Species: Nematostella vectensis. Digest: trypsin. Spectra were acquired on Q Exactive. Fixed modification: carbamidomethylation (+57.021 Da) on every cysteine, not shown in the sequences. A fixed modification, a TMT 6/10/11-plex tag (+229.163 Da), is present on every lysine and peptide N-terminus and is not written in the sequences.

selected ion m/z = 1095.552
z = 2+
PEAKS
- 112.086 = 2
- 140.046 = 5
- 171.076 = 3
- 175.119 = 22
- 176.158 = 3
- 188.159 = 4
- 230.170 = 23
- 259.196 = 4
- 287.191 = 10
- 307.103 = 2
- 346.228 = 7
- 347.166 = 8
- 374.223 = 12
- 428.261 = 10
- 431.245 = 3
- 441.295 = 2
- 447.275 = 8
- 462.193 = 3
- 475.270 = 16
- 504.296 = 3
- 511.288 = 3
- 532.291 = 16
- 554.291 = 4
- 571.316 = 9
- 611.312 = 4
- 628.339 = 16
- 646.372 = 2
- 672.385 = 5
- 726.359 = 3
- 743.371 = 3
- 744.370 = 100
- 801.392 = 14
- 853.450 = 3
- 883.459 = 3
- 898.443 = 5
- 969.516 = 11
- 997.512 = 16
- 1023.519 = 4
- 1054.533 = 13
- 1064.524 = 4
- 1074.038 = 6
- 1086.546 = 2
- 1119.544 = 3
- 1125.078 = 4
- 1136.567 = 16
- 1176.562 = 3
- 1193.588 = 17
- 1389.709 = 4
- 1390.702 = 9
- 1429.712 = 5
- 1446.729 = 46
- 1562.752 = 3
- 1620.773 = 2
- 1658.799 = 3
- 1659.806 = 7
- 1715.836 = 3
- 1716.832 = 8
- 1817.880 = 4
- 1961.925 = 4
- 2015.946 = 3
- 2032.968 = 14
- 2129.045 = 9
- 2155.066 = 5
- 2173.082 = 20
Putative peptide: GSTGPDGPVGP[+15.9949]P[+15.9949]GPQGP[+15.9949]P[+15.9949]GLR 0.75
Precursor neutral mass: 2189.089 Da
Labelled peaks: 175.12 (y1), 571.32 (y5), 628.34 (y6), 853.45 (y8), 1023.52 (y10), 1136.57 (y11), 1193.59 (y12), 1389.71 (y14), 1446.73 (y15), 1658.80 (y17), 1715.84 (y18), 287.19 (b1), 374.22 (b2), 475.27 (b3), 532.29 (b4), 744.37 (b6), 801.39 (b7), 898.44 (b8), 997.51 (b9), 1054.53 (b10), 1562.75 (b15), 554.29 (y5-NH3), 611.31 (y6-NH3), 1119.54 (y11-NH3), 1176.56 (y12-NH3), 1429.71 (y15-NH3), 726.36 (b6-H2O), 259.20 (a1), 346.23 (a2), 447.28 (a3), 504.30 (a4), 969.52 (a9), 1086.55 (precursor-H2O^2), 171.08 (GP[+15.9949] internal), 112.09 (imm(R-NH3)), 230.17 (intact tag)